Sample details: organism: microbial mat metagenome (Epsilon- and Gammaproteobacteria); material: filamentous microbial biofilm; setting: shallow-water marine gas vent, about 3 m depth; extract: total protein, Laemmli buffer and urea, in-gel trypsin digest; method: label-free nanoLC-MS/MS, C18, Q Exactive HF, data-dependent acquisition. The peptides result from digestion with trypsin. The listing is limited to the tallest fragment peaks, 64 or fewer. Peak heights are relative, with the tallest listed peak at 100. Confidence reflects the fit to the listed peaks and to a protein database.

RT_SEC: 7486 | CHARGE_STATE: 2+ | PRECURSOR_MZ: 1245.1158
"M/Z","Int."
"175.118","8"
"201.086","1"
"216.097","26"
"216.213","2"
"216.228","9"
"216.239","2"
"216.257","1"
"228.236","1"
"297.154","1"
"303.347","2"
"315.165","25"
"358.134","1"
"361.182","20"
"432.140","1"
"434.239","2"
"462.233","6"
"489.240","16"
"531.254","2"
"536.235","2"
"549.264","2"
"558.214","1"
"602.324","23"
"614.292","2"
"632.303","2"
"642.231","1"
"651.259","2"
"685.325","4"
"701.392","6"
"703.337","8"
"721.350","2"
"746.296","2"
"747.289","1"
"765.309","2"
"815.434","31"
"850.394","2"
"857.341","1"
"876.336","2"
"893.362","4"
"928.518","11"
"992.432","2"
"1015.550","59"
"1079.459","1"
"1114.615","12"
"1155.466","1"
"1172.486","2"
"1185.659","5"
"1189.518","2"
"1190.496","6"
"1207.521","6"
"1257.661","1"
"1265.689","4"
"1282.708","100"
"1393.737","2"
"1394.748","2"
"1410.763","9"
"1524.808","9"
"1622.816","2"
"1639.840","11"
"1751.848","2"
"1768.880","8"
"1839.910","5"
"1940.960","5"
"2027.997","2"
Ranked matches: {"SQVFSTAEDNQPAVSINVLQGER": "very strong, 99%"}
Molecular formula: C105H169N31O39; Precursor error: -0.9 ppm; Intensity explained: 90%; Bonds covered: 20 of 22; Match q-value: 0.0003; Order not shown by the fragments: S1-Q2, G21-E22
Fragment matches: {"175.118": "y1", "201.086": "int. AE", "216.097": "b2", "297.154": "b3-H2O", "315.165": "b3", "358.134": "int. DNQ", "361.182": "y3", "434.239": "a4", "462.233": "b4", "489.240": "y4", "531.254": "b5-H2O", "549.264": "b5", "602.324": "y5", "632.303": "b6-H2O", "701.392": "y6", "703.337": "b7-H2O", "721.350": "b7", "815.434": "y7", "850.394": "b8", "928.518": "y8", "1015.550": "y9", "1079.459": "b10", "1114.615": "y10", "1185.659": "y11", "1189.518": "b11-H2O", "1190.496": "b11-NH3", "1207.521": "b11", "1265.689": "y12-NH3", "1282.708": "y12", "1393.737": "y13-NH3", "1394.748": "y13-NH3 M+1", "1410.763": "y13", "1524.808": "y14", "1622.816": "y15-NH3", "1639.840": "y15", "1751.848": "y16-NH3", "1768.880": "y16", "1839.910": "y17", "1940.960": "y18", "2027.997": "y19"}